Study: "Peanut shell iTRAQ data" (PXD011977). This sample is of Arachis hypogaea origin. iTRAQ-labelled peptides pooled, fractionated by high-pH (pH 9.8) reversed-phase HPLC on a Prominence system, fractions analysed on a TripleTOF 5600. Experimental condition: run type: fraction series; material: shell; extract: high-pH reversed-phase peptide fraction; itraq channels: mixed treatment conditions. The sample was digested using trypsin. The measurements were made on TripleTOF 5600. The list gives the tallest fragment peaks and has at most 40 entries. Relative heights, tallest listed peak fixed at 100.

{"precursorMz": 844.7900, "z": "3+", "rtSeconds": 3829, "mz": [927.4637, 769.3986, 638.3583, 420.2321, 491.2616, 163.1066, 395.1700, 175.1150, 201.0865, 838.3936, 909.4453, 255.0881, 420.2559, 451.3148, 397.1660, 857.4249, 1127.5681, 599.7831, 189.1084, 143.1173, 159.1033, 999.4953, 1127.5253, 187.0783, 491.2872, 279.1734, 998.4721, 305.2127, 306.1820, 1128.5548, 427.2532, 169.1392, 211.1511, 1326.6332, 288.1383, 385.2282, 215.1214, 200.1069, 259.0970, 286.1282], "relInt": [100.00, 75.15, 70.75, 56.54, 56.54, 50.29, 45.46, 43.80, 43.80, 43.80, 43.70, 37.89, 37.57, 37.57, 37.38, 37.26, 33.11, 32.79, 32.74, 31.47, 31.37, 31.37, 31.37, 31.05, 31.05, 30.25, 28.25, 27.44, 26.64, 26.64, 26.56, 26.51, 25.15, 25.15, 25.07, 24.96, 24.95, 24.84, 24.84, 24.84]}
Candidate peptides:
1. (+304.21)-DAFMSAAEAQAHGIIDLVAIAN	highly likely
Modifications: an iTRAQ 8-plex tag on the N-terminus; Error: +19.1 ppm; Backbone bonds with an ion: 7 of 21; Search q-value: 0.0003; From protein: ATP-dependent Clp protease proteolytic subunit (Ahy_A04g018359, A0A445DDF4); Residues: 53-74; Precursor neutral mass: 2531.348 Da
Peak identities: 305.2127 whole tag | 420.2321 b_1 | 769.3986 b_4 | 838.3936 b_5-H2O | 909.4453 b_15++ | 927.4637 b_6 | 998.4721 b_7 | 1127.5253 b_8 | 1326.6332 b_10